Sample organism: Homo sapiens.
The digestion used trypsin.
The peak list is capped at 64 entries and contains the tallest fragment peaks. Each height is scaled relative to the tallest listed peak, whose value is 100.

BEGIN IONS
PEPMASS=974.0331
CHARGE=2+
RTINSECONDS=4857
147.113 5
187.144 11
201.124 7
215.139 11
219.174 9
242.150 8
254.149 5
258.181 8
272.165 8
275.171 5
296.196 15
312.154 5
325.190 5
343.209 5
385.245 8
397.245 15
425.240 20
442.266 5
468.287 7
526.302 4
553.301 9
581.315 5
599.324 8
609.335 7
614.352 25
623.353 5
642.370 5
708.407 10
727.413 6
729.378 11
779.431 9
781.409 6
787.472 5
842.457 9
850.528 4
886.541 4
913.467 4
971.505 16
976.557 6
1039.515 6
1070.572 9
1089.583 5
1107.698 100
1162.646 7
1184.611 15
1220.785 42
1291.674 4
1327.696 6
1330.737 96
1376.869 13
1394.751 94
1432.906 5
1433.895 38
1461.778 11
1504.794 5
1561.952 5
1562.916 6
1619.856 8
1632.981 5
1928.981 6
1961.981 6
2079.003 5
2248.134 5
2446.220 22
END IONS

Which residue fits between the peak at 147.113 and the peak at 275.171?
The gap is 128.058, which matches glutamine (Q), residue mass 128.059.

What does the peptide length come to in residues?
Its length is 18 residues.

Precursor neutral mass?
That works out to 1946.052 Da: (m/z − 1.00728) × 2.

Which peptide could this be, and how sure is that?
- TILGTMPAFEVSLQALQK - almost certain

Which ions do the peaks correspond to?
147.113: y1, 187.144: a2, 215.139: b2, 275.171: y2, 385.245: b4, 442.266: y4-NH3, 599.324: b6-H2O, 787.472: y7, 886.541: y8, 1162.646: y10, 1330.737: y12, 1461.778: y13, 1619.856: y15
Probable co-eluting peptide: TGLDSPTGIDFSDITANSFTVHWIAPR, charge 3, m/z 973.48; its peaks: 343.209: y3, 642.370: y5, 779.431: y6, 1327.696: y11, 1961.981: y17